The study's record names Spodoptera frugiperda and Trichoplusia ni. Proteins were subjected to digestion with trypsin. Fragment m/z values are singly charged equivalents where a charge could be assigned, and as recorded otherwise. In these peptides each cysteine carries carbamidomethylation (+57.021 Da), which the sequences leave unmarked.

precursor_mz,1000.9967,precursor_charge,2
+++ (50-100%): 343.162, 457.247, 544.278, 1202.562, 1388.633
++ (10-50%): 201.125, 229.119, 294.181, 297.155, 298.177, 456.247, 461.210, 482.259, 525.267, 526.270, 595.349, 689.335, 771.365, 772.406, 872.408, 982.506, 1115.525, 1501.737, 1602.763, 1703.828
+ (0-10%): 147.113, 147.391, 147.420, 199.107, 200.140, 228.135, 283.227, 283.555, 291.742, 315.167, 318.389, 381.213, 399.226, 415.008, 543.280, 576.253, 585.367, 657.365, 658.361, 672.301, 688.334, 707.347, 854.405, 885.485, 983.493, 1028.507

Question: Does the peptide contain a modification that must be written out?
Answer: No, nothing to report.

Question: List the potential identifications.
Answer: TPVTTLWSSGVTGPCPANR
Certainty: 0.99

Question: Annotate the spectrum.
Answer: 199.107 is b2; 201.125 is int VT; 298.177 is b3; 315.167 is int GVTG; 381.213 is b4-H2O; 399.226 is b4; 457.247 is y4; 482.259 is b5-H2O; 595.349 is b6-H2O; 771.365 is y7; 854.405 is y8-H2O; 872.408 is y8; 1028.507 is y10; 1115.525 is y11; 1202.562 is y12; 1388.633 is y13; 1501.737 is y14; 1602.763 is y15; 1703.828 is y16

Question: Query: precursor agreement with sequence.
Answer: The expected m/z is 1000.9966, making the error +0.1 ppm.

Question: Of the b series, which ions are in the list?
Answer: b2, b3 and b4.

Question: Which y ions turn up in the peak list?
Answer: y4, y7, y8, y10, y11, y12, y13, y14, y15 and y16.

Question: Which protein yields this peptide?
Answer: Kinesin-like protein KIF21A isoform X1 (LOC118270109, A0A9R0EY59, Spodoptera frugiperda), residues 1260 to 1278 (not unique: other genes encoding it, 1).